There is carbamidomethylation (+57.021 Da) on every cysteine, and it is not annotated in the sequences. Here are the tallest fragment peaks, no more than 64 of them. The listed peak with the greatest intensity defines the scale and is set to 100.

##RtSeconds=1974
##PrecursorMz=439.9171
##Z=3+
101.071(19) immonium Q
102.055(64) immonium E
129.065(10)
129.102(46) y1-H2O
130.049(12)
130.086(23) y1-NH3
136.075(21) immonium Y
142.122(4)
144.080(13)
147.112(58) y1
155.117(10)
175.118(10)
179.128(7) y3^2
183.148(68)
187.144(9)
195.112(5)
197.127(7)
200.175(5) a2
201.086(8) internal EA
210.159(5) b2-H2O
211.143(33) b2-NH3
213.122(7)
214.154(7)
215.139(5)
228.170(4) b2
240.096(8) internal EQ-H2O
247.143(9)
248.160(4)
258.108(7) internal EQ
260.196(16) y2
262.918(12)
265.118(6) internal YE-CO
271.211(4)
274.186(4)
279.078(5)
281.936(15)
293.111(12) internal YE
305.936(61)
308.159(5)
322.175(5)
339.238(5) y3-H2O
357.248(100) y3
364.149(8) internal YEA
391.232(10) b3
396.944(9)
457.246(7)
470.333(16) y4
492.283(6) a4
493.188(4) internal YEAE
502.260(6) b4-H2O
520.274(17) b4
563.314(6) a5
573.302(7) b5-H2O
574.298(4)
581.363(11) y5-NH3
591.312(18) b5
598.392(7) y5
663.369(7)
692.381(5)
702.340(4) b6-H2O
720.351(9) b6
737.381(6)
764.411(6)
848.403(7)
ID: KVYEAEQIPIK (prob. 0.99)
Modified residues: none | Monoisotopic mass: 1316.7340 Da | Mass error: -3.4 ppm | Species: Nitrospira moscoviensis

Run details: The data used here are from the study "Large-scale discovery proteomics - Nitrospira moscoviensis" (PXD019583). The material is from Nitrospira moscoviensis. Experimental condition: run type: fraction series; strain: M-1; genome: NZ_CP011801.1; material: cells; medium: NOB mineral salts medium with nitrite; setting: membrane bioreactor, steady state; extract: soluble protein fraction, high pH reversed-phase fractionated; fraction: high pH fraction 3. Digestion: trypsin. Instrument of acquisition: Q Exactive.